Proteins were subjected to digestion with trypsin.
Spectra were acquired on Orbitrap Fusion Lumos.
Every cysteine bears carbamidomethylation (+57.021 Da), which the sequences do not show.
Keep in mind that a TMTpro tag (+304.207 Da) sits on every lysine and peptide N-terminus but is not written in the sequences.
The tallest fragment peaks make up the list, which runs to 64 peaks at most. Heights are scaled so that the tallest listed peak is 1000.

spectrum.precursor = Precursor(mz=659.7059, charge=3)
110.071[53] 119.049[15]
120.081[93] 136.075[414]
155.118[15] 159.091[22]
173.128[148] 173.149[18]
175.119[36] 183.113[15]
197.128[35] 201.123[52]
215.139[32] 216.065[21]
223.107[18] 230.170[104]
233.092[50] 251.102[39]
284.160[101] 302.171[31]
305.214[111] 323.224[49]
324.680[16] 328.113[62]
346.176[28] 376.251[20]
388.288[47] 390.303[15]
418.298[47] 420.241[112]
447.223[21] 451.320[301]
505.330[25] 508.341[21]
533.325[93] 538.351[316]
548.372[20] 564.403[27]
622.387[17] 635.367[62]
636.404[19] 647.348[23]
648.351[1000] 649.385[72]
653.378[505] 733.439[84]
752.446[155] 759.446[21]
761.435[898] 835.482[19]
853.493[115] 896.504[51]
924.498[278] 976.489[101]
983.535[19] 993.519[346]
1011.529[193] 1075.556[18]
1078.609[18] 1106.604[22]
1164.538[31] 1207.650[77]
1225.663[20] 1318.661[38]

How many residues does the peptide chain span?
12 amino acid residues.

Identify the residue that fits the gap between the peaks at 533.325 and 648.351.
Difference 115.026, in line with aspartate (D) (residue mass 115.027).

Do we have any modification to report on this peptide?
No modification to report.

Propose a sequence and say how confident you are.
DIDIYSLTVDSK 0.99

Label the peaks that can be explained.
136.075 [Y immonium] | 173.128 [internal-SL-CO] | 183.113 [internal-SL-H2O] | 197.128 [internal-LT-H2O] | 201.123 [internal-SL] | 215.139 [internal-LT] | 223.107 [internal-YS-CO] | 233.092 [internal-YS-H2O] | 251.102 [internal-YS] | 284.160 [internal-SLT-H2O] | 302.171 [internal-SLT] | 305.214 [cleaved tag] | 420.241 [b1] | 451.320 [y1] | 505.330 [a2] | 533.325 [b2] | 538.351 [y2] | 635.367 [y3-H2O] | 648.351 [b3] | 653.378 [y3] | 733.439 [a4] | 752.446 [y4] | 761.435 [b4] | 835.482 [y5-H2O] | 853.493 [y5] | 896.504 [a5] | 924.498 [b5] | 983.535 [a6] | 993.519 [b6-H2O] | 1011.529 [b6] | 1106.604 [b7-H2O] | 1207.650 [b8-H2O] | 1225.663 [b8]

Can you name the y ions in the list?
y1, y2, y3, y4 and y5.

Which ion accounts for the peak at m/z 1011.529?
m/z 1011.529 corresponds to b6, i.e. the first 6 residues (DIDIYS), charge 1+.

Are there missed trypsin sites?
Missed cleavages: none.

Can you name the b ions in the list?
b1, b2, b3, b4, b5, b6 and b8.